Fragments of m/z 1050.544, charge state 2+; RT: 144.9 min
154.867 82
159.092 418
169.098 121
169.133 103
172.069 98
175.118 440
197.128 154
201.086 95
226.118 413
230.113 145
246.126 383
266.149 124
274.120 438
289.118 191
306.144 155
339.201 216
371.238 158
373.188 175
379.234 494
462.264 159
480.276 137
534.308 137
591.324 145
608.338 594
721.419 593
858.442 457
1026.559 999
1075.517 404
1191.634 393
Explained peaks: 306.144 y2 +WT | 1026.559 y9 | 274.120 b2 +C[+57.0215]I | 373.188 b3 +V | 246.126 a2 | 266.149 internal PPA | 339.201 internal PQL | 379.234 internal LPPA | 608.338 internal PPALTQ | 159.092 immonium W
Peptide call: C[+57.0215]IVDTFPQLPPALTQIWT, probability 60%
Observed mass: 2099.073 Da

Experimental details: Organisms in this study: Alteromonas macleodii and Ruegeria pomeroyi DSS-3. The sample: strain: DSS-3; material: cells; medium: acetate. Protein digestion was performed with trypsin. The instrument in this experiment was Orbitrap Fusion.